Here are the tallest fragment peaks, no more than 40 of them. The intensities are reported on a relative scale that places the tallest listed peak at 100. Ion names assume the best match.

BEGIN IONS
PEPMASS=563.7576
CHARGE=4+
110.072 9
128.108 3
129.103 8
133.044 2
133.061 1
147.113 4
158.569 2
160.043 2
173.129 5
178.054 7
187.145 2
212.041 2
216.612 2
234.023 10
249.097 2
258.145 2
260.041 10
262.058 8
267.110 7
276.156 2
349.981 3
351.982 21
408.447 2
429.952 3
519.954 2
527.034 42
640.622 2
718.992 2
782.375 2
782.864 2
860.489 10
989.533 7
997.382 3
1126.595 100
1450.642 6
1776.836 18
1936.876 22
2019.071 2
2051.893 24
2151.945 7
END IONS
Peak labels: 110.072 imm. H, 129.103 y1-H2O, 133.044 imm. C(cam), 147.113 y1, 173.129 a2, 258.145 y3-NH3, 782.375 y13++, 1450.642 y12, 1776.836 y16, 1936.876 y17, 2051.893 y18
Interpretation: VTDC[+57.0215]GGVLHC[+57.0215]FTEDRETAGK
Confidence: 0.90
Modified residues: carbamidomethylation on C4 and carbamidomethylation on C10 | Chemical formula: C92H146N28O34S2 | Calculated monoisotopic mass: 2250.9998 Da | Precursor error: +0.7 ppm | Explained intensity: 28% | Neutral mass: 2251.001 Da | Residues whose order the peaks leave open: V1-T2, G5-V7, H9-G19

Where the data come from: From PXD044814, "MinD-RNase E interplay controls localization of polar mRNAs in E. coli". Sampled organism(s): Escherichia coli. Experimental condition: strain: chi1488 (minicell-producing); material: minicells (cell poles); extract: anti-GFP pull-down of MS2-GFP-bound RNA, on-bead tryptic digest. The protease used was trypsin. The experiment used Q Exactive Plus as its mass spectrometer. The peak lists were processed by MaxQuant, which moves fragments of known charge to their 1+ m/z.